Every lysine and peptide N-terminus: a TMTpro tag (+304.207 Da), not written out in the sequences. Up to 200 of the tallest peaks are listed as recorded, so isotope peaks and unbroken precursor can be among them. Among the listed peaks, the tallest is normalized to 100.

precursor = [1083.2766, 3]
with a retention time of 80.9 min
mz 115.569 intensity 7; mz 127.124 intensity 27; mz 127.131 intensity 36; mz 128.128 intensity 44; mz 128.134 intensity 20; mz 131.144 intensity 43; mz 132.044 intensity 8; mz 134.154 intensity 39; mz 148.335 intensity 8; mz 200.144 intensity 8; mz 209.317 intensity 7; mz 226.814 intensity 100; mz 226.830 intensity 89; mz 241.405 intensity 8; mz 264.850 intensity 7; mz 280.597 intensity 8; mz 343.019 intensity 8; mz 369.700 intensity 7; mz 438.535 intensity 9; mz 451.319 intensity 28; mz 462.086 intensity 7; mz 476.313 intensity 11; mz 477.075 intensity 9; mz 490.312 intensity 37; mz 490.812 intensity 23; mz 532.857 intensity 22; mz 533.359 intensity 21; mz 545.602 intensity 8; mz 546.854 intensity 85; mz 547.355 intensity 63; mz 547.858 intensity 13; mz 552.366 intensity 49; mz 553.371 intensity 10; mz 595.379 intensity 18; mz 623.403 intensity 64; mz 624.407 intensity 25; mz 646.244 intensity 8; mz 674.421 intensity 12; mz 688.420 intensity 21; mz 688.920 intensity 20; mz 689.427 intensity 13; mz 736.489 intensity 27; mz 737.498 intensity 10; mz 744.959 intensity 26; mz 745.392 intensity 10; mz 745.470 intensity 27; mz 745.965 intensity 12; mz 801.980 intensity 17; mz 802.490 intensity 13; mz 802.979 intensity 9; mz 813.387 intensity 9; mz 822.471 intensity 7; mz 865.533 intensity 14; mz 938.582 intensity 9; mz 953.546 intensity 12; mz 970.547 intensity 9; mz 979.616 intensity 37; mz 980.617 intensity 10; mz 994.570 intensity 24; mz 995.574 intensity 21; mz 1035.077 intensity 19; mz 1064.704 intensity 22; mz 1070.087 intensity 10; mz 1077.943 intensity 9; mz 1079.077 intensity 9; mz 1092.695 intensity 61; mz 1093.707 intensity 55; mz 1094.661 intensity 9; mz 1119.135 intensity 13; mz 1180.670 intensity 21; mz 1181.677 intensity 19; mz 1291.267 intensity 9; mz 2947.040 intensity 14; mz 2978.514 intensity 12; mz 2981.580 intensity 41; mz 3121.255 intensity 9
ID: KNQIPWINSTNYSVEEIATK - 99%
Chemical formula: C128[13C]21H238N30[15N]6O43
Calculated monoisotopic mass: 3246.8070 Da
Precursor error: +0.3 ppm
Share of listed intensity explained: 62%
Residues the ladder does not order: K1-Q3, S9-Y12, S13-V14
Peak identities: 127.124: tag reporter, 127.131: tag reporter, 128.128: tag reporter, 128.134: tag reporter, 131.144: tag reporter, 134.154: tag reporter, 451.319: y1, 490.312: b3++, 490.812: b3++ 13C, 546.854: b4++, 547.355: b4++ 13C, 547.858: b4++ 13C2, 552.366: y2, 553.371: y2 13C, 595.379: b5++, 623.403: y3, 624.407: y3 13C, 688.420: b6++, 688.920: b6++ 13C, 689.427: b6++ 13C2, 736.489: y4, 737.498: y4 13C, 744.959: b7++, 801.980: b8++, 865.533: y5, 979.616: b3, 980.617: b3 13C, 994.570: y6, 995.574: y6 13C, 1064.704: a4, 1092.695: b4, 1093.707: b4 13C, 1180.670: y8, 1181.677: y8 13C

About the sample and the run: Proteins were proteolysed with trypsin. Instrument | Orbitrap Fusion Lumos.